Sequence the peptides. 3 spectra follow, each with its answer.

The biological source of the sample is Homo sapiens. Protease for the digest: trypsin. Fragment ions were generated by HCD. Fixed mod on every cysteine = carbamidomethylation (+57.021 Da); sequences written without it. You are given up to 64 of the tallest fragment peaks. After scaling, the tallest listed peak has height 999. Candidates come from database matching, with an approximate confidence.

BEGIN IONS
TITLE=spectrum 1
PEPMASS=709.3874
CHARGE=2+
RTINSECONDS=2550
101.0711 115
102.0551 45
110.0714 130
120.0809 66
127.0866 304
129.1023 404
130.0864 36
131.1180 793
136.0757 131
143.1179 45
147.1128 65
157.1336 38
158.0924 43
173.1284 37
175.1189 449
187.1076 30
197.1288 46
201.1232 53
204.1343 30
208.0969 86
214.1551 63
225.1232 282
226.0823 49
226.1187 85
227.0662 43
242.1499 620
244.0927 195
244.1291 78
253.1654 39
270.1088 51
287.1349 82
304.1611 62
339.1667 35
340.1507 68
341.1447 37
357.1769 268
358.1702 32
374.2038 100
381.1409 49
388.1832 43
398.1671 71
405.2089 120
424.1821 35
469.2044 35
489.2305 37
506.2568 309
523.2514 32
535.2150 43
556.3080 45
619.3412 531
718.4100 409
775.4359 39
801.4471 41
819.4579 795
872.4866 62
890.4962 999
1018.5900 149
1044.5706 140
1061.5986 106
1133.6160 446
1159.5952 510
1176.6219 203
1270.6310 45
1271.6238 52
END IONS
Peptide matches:
1. LQDK(carb)ATVLTTER - 99%
Formula: C59H104N18O22 | Order not shown by the fragments: L1-Q2
Fragment assignments: 101.0711 imm(Q); 102.0551 imm(E); 158.0924 y1-NH3; 173.1284 internal TV-CO; 175.1189 y1; 201.1232 internal TV; 214.1551 a2; 225.1232 b2-NH3; 242.1499 b2; 244.0927 internal QD; 287.1349 y2-NH3; 304.1611 y2; 339.1667 b3-H2O; 340.1507 b3-NH3; 357.1769 b3; 358.1702 internal DK(carb)A; 388.1832 y3-NH3; 405.2089 y3; 489.2305 y4-NH3; 506.2568 y4; 619.3412 y5; 718.4100 y6; 801.4471 y7-H2O; 819.4579 y7; 872.4866 y8-H2O; 890.4962 y8; 1044.5706 y9-NH3; 1061.5986 y9; 1159.5952 y10-NH3; 1176.6219 y10

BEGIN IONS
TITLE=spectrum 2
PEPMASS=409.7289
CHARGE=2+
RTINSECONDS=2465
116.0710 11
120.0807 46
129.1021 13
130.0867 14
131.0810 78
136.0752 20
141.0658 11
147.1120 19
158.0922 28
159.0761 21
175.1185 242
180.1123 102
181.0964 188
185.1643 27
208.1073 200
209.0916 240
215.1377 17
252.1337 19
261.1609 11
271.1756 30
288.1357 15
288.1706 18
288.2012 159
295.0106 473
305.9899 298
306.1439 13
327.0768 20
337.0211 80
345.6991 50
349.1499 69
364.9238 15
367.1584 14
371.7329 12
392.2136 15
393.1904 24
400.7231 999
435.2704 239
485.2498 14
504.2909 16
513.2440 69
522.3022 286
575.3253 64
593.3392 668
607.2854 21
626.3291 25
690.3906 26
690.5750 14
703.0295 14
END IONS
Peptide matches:
1. QPASFIR - 99%
Formula: C37H59N11O10 | Order not shown by the fragments: none
Fragment assignments: 120.0807 imm(F); 131.0810 internal AS-CO; 141.0658 internal AS-H2O; 158.0922 y1-NH3; 159.0761 internal AS; 175.1185 y1; 208.1073 b2-H2O; 209.0916 b2-NH3; 261.1609 internal FI; 271.1756 y2-NH3; 288.1357 internal ASF-H2O; 288.1706 y5-H2O++; 288.2012 y2; 306.1439 internal ASF; 345.6991 y6++; 367.1584 b4-NH3; 400.7231 precursor-H2O++; 435.2704 y3; 504.2909 y4-H2O; 513.2440 b5-H2O; 522.3022 y4; 575.3253 y5-H2O; 593.3392 y5; 626.3291 b6-H2O; 690.3906 y6

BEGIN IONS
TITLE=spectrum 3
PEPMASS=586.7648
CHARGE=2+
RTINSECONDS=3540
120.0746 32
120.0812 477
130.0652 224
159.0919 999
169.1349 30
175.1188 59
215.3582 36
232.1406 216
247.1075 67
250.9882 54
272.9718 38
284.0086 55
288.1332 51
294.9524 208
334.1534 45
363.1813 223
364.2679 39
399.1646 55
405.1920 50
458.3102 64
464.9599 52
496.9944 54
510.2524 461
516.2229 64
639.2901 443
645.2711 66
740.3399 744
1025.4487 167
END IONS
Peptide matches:
1. (ac)-GFWTEFMGR - 99%
Formula: C55H73N13O14S | Order not shown by the fragments: G1-F2
Fragment assignments: 120.0812 imm(F); 159.0919 imm(W); 175.1188 y1; 232.1406 y2; 247.1075 b2; 288.1332 internal WT; 334.1534 internal FW; 363.1813 y3; 405.1920 a3; 510.2524 y4; 516.2229 b4-H2O; 639.2901 y5; 645.2711 b5-H2O; 740.3399 y6